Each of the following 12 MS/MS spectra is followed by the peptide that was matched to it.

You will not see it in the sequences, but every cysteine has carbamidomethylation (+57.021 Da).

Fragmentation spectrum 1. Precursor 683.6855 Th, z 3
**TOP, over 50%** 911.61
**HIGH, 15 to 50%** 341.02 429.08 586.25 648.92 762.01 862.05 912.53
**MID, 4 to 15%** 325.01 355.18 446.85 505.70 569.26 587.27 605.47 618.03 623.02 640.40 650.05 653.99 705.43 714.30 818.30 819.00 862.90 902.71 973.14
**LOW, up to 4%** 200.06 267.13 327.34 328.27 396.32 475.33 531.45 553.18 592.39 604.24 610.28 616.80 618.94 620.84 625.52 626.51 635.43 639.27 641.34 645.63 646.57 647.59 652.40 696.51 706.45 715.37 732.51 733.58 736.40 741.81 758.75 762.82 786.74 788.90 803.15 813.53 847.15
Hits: {"NIVSLLLSM[+15.9949]LGHDEDNTR[+6.0201]": 0.99}
Matched intensity: 41% | Bond coverage: 6 of 17 | Source protein: Stalled ribosome sensor GCN1 (GCN1, Q92616) | Protein positions: 2426-2443
Fragment assignments:
- 355.18: y9^3
- 605.47: y10^2 +M[+15.9949]
- 648.92: y11^2 +S
- 762.01: y13^2 +LL
- 862.05: y15^2 +SL
- 911.61: y16^2 +V
- 327.34: b3 +NIV
- 705.43: y12^2 or b13^2

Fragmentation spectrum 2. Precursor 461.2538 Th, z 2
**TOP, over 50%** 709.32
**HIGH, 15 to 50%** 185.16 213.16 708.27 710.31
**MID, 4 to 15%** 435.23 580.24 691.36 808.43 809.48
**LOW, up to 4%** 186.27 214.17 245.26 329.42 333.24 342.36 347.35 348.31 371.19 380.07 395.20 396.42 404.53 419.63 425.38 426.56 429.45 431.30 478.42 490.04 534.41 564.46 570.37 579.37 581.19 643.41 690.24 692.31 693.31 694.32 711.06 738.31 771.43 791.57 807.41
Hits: {"IVEDWQK[+4.0251]": 0.99}
Matched intensity: 74% | Bond coverage: 4 of 6 | Source protein: Serine/threonine-protein kinase mTOR (MTOR, P42345) | Protein positions: 1629-1635
Fragment assignments:
- 580.24: y4
- 709.32: y5 +E
- 808.43: y6 +V
- 213.16: b2 +IV
- 771.43: b6
- 691.36: y5-H2O
- 185.16: a2
- 581.19: y4+i
- 710.31: y5+i
- 809.48: y6+i

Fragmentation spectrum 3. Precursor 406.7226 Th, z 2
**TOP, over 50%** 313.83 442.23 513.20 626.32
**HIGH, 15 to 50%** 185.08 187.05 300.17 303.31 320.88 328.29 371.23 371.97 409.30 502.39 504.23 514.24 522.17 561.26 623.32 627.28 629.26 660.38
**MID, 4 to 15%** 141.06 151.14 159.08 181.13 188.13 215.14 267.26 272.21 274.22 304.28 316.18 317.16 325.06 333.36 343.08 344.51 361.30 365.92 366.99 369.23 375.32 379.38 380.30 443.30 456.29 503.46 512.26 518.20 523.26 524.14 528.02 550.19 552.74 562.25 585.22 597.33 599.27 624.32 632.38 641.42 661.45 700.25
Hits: {"GELANFR[+6.0201]": 0.99}
Matched intensity: 44% | Bond coverage: 5 of 6
Fragment assignments:
- 181.13: y1 +R[+6.0201]
- 328.29: y2 +F
- 442.23: y3 +N
- 513.20: y4 +A
- 626.32: y5 +L
- 313.83: y5^2
- 187.05: b2 +GE
- 300.17: b3 +L
- 371.23: b4 +A
- 632.38: b6 +NF
- 159.08: a2
- 272.21: a3
- 443.30: y3+i
- 514.24: y4+i
- 627.28: y5+i

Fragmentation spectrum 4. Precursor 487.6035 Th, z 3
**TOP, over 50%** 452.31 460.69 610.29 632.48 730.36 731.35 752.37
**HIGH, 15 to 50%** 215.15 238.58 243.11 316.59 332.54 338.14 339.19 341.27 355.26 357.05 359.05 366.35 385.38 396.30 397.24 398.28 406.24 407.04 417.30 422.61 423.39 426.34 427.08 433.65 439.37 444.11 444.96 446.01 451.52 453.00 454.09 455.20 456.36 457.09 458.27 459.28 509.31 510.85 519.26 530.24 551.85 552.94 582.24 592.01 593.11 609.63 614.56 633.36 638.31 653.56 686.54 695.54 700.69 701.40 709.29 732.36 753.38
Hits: {"SK[+8.0142]EQEVNELLQK[+8.0142]": 0.99}
Matched intensity: 21% | Bond coverage: 5 of 11 | Source protein: Ankycorbin (RAI14, Q9P0K7) | Protein positions: 844-855
Fragment assignments:
- 396.30: y3 +LQK[+8.0142]
- 509.31: y4 +L
- 638.31: y5 +E
- 752.37: y6 +N
- 426.34: y7^2 +V
- 610.29: b5
- 709.29: b6 +V
- 355.26: b6^2
- 582.24: a5
- 753.38: y6+i

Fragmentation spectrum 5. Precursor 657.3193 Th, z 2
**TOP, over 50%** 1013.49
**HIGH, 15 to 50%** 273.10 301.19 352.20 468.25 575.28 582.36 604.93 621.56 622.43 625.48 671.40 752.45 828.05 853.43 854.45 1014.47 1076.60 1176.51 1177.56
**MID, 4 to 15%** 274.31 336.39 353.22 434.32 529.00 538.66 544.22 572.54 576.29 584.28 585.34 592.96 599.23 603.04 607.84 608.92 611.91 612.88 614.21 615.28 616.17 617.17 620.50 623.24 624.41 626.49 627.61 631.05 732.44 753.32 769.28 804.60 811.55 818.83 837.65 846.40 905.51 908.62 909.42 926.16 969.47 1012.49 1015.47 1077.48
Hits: {"HYCTVANPVSR[+10.0083]": 0.99}
Matched intensity: 40% | Bond coverage: 6 of 10 | Source protein: Major vault protein (MVP, Q14764) | Protein positions: 57-67
Fragment assignments:
- 468.25: y4
- 582.36: y5 +N
- 752.45: y7 +VA
- 853.43: y8 +T
- 1013.49: y9 +C
- 1176.51: y10 +Y
- 301.19: b2 +HY
- 732.44: b6
- 846.40: b7 +N
- 544.22: b4-H2O
- 273.10: a2
- 753.32: y7+i
- 854.45: y8+i
- 1014.47: y9+i

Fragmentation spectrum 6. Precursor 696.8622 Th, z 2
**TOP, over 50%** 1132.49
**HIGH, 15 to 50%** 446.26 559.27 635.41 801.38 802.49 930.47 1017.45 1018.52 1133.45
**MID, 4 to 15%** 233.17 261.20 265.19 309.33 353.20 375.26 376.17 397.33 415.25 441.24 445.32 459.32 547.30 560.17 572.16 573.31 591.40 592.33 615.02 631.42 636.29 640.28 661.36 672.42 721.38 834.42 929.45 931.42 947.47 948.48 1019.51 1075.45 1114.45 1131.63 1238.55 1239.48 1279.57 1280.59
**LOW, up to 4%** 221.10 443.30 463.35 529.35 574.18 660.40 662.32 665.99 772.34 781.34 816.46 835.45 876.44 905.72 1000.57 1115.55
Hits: {"IFDSEEILAGYK[+8.0142]": 0.99}
Matched intensity: 75% | Bond coverage: 11 of 11 | Source protein: Asparagine--tRNA ligase, cytoplasmic (NARS1, O43776) | Protein positions: 479-490
Fragment assignments:
- 375.26: y3 +GYK[+8.0142]
- 446.26: y4 +A
- 559.27: y5 +L
- 672.42: y6 +I
- 801.38: y7 +E
- 930.47: y8 +E
- 1017.45: y9 +S
- 1132.49: y10 +D
- 1279.57: y11 +F
- 640.28: y11^2
- 261.20: b2 +IF
- 376.17: b3 +D
- 463.35: b4 +S
- 721.38: b6 +EE
- 834.42: b7 +I
- 947.47: b8 +L
- 1018.52: b9 +A
- 1075.45: b10 +G
- 1238.55: b11 +Y
- 1114.45: y10-H2O
- 631.42: y11-H2O^2
- 445.32: b4-H2O
- 816.46: b7-H2O
- 929.45: b8-H2O
- 233.17: a2
- 560.17: y5+i
- 802.49: y7+i
- 835.45: b7+i
- 931.42: y8+i
- 948.48: b8+i
- 1019.51: b9+i
- 1133.45: y10+i
- 1280.59: y11+i

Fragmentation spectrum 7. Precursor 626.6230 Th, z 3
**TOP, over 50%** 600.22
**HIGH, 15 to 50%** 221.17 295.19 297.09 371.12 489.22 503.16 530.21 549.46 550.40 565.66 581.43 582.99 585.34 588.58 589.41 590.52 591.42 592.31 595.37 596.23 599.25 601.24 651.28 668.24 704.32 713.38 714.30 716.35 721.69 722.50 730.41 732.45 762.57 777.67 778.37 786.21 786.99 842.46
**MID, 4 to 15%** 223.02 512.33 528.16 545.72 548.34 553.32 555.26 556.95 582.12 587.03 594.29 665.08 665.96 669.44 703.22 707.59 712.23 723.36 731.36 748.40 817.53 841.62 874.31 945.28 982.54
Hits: {"SPYTVTVGQACNPSACR[+10.0083]": 0.90}
Matched intensity: 27% | Bond coverage: 7 of 16 | Source protein: Filamin-A (FLNA, P21333) | Protein positions: 468-484
Fragment assignments:
- 503.16: y4
- 600.22: y5 +P
- 714.30: y6 +N
- 874.31: y7 +C
- 945.28: y8 +A
- 565.66: y10^2 +GQ
- 665.96: y12^2 +TV
- 548.34: b5
- 748.40: b7 +TV
- 582.99: b11^2
- 530.21: b5-H2O
- 730.41: b7-H2O
- 601.24: y5+i

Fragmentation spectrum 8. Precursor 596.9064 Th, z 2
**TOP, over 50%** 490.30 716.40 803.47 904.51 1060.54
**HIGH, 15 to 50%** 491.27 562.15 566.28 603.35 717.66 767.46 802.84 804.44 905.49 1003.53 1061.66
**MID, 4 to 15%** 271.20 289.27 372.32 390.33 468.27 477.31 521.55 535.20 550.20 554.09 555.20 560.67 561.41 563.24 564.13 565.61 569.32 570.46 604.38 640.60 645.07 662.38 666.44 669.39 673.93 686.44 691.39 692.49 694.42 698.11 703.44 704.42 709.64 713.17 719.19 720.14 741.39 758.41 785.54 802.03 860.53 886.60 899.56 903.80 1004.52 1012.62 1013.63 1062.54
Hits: {"K[+4.0251]GVTSILPVLR[+6.0201]": 0.99}
Matched intensity: 62% | Bond coverage: 9 of 10 | Source protein: Stalled ribosome sensor GCN1 (GCN1, Q92616) | Protein positions: 2259-2269
Fragment assignments:
- 490.30: y4
- 603.35: y5 +L
- 716.40: y6 +I
- 803.47: y7 +S
- 904.51: y8 +T
- 1003.53: y9 +V
- 1060.54: y10 +G
- 289.27: b3 +K[+4.0251]GV
- 390.33: b4 +T
- 477.31: b5 +S
- 703.44: b7 +IL
- 899.56: b9 +PV
- 1012.62: b10 +L
- 785.54: y7-H2O
- 271.20: b3-H2O
- 372.32: b4-H2O
- 686.44: b7-NH3
- 491.27: y4+i
- 604.38: y5+i
- 704.42: b7+i
- 804.44: y7+i
- 905.49: y8+i
- 1004.52: y9+i
- 1013.63: b10+i
- 1061.66: y10+i

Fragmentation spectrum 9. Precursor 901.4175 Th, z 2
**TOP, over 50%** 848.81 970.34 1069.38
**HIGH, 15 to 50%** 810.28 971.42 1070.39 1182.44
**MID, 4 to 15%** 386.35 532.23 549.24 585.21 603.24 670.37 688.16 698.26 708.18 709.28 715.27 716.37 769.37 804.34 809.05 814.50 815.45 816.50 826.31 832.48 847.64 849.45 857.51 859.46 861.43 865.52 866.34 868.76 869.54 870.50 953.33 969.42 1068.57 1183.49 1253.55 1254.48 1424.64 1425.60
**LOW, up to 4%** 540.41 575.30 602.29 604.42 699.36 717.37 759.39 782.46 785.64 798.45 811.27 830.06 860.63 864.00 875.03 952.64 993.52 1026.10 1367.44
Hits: {"TYLGNALVCTCYGGSR[+10.0083]": 0.99}
Matched intensity: 55% | Bond coverage: 7 of 15 | Source protein: Fibronectin (FN1, P02751) | Protein positions: 68-83
Fragment assignments:
- 709.28: y6
- 810.28: y7 +T
- 970.34: y8 +C
- 1069.38: y9 +V
- 1182.44: y10 +L
- 1424.64: y13 +GNA
- 769.37: y14^2 +L
- 832.48: b8
- 953.33: y8-NH3
- 602.29: b6-H2O
- 603.24: b6-NH3
- 715.27: b7-H2O
- 716.37: b7-NH3
- 814.50: b8-H2O
- 815.45: b8-NH3
- 1253.55: y11 or b11
- 717.37: b7-NH3+i
- 811.27: y7+i
- 816.50: b8-NH3+i
- 971.42: y8+i
- 1070.39: y9+i
- 1183.49: y10+i
- 1425.60: y13+i

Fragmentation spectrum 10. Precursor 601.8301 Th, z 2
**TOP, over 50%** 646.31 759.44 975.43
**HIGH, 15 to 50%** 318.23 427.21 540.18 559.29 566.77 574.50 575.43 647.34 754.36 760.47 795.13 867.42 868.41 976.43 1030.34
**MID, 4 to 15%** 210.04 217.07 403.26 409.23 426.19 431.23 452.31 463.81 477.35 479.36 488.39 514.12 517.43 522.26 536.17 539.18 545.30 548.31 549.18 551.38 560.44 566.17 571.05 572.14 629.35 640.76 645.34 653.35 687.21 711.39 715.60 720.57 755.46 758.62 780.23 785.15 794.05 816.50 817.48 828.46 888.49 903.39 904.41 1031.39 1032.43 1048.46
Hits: {"QVSELSQLYK[+8.0142]": 0.99}
Matched intensity: 55% | Bond coverage: 8 of 9 | Source protein: Ankycorbin (RAI14, Q9P0K7) | Protein positions: 644-653
Fragment assignments:
- 318.23: y2 +YK[+8.0142]
- 431.23: y3 +L
- 559.29: y4 +Q
- 646.31: y5 +S
- 759.44: y6 +L
- 888.49: y7 +E
- 975.43: y8 +S
- 488.39: y8^2
- 1048.46: b9
- 629.35: y5-NH3
- 479.36: y8-H2O^2
- 210.04: b2-H2O
- 426.19: b4-H2O
- 427.21: b4-NH3
- 539.18: b5-H2O
- 540.18: b5-NH3
- 754.36: b7-H2O
- 867.42: b8-H2O
- 868.41: b8-NH3
- 647.34: y5+i
- 755.46: b7-H2O+i
- 760.47: y6+i
- 976.43: y8+i

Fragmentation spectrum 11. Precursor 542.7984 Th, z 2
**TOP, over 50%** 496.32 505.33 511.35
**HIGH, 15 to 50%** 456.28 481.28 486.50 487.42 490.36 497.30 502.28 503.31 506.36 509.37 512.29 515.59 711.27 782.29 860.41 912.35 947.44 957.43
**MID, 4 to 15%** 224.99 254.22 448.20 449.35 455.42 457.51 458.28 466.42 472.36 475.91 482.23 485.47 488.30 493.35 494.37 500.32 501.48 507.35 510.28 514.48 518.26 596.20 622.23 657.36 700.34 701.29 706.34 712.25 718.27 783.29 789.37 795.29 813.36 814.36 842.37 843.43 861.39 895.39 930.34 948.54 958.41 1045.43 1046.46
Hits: {"HSATFSSIVK[+8.0142]": 0.90}
Matched intensity: 16% | Bond coverage: 6 of 9 | Source protein: Microtubule-associated protein 1S (MAP1S, Q66K74) | Protein positions: 64-73
Fragment assignments:
- 254.22: y2 +VK[+8.0142]
- 789.37: y7
- 860.41: y8 +A
- 947.44: y9 +S
- 224.99: b2 +HS
- 718.27: b7
- 930.34: b9 +IV
- 700.34: b7-H2O
- 813.36: b8-H2O
- 814.36: b8-H2O+i
- 861.39: y8+i
- 948.54: y9+i

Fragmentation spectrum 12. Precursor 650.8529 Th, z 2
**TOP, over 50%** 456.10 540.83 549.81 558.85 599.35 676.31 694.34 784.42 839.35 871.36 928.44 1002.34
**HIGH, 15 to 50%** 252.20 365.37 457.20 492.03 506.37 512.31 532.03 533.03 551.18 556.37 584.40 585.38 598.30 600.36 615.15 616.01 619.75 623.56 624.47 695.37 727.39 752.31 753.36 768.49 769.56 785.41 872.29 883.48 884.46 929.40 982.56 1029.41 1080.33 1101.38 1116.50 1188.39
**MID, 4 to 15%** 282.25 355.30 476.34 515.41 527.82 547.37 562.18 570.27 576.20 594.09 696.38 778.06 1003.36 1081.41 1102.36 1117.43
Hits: {"LASTGSGQSFLAR[+6.0201]": 0.99}
Matched intensity: 32% | Bond coverage: 10 of 12 | Source protein: Protein Hook homolog 3 (HOOK3, Q86VS8) | Protein positions: 685-697
Fragment assignments:
- 252.20: y2 +AR[+6.0201]
- 365.37: y3 +L
- 512.31: y4 +F
- 599.35: y5 +S
- 727.39: y6 +Q
- 784.42: y7 +G
- 871.36: y8 +S
- 928.44: y9 +G
- 1029.41: y10 +T
- 515.41: y10^2
- 1116.50: y11 +S
- 558.85: y11^2
- 355.30: y6-H2O^2 or b4-H2O
- 600.36: y5+i
- 785.41: y7+i
- 872.29: y8+i
- 929.40: y9+i
- 1117.43: y11+i

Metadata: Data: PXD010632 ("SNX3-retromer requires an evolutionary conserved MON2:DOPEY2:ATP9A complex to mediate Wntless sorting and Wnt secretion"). The sample under study is from Homo sapiens. The study identifies interaction partners of the retromer-associated sorting nexin SNX3 in human cells to understand how SNX3-retromer sorts the Wnt chaperone Wntless. GFP, GFP-SNX3 and GFP-SNX12 expressing RPE-1 cells were SILAC-labelled, immunoisolated with GFP traps, pooled and analysed together in one multiplexed LC-MS/MS dataset. Sample conditions: strain: RPE-1; material: cell lysate; extract: GFP nanotrap immunoprecipitation; silac channels: GFP (light), GFP-SNX3 (medium), GFP-SNX12 (heavy). Digested with trypsin. Mass spectrometer LTQ Orbitrap Velos, fragmentation CID. The fragment scans are low resolution (about ±0.5 m/z).